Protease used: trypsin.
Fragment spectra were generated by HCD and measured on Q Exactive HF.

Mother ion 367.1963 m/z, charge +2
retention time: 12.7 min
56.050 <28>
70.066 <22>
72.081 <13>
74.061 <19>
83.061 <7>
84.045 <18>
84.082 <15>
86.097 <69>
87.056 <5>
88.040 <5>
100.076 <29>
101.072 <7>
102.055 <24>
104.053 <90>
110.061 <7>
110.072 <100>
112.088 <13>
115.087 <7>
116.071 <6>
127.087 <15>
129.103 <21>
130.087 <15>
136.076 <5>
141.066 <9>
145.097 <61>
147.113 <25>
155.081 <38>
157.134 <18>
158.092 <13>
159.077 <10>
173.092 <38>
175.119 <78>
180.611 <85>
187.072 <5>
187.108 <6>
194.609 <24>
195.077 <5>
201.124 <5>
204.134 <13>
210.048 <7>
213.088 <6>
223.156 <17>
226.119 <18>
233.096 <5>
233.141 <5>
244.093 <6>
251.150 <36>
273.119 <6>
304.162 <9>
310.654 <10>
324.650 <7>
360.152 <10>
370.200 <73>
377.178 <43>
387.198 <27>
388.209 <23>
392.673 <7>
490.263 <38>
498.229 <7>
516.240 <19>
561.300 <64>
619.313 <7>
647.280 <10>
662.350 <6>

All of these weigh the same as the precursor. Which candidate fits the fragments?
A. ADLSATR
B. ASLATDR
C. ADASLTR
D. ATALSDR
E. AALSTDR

D fits best.

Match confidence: 98%
Peak annotations: y1 = 175.119, y3 = 377.178, y4 = 490.263, y5 = 561.300, y6 = 662.350, b2 = 173.092, y1-NH3 = 158.092, y2-NH3 = 273.119, y3-NH3 = 360.152, b2-H2O = 155.081, b3-H2O = 226.119, a2 = 145.097, imm T = 74.061, imm L/I = 86.097, imm D = 88.040, imm R-NH3 = 112.088